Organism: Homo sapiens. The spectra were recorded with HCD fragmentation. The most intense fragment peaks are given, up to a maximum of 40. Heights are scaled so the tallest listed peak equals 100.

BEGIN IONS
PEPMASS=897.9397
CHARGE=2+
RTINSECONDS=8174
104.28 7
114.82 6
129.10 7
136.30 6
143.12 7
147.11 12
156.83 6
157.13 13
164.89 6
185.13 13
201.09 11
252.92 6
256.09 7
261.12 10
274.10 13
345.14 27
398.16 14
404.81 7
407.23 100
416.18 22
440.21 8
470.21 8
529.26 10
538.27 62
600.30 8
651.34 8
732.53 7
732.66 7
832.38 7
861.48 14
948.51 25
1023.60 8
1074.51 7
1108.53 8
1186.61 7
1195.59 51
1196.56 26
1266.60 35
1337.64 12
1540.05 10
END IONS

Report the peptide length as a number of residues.
It contains 17 residues.

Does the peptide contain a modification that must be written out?
Yes. Present: carbamidomethylation on C9.

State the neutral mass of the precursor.
Subtract 1.00728 from the m/z and multiply the result by 2: 1793.865 Da.

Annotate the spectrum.
y1-H2O 129.10
y1 147.11
a2 157.13
b2 185.13
int(EA) 201.09
int(SGE-H2O) 256.09
int(PY) 261.12
int(SGE) 274.10
int(SGEA) 345.14
y3 407.23
b5-H2O 440.21
b6 529.26
y4 538.27
b7 600.30
y5 651.34
y7 861.48
y8 948.51
y9 1108.53
y10 1195.59
y11 1266.60
y12 1337.64

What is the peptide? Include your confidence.
ALSGEAASC[Carbamidomethyl]SPIIMPYK - 0.99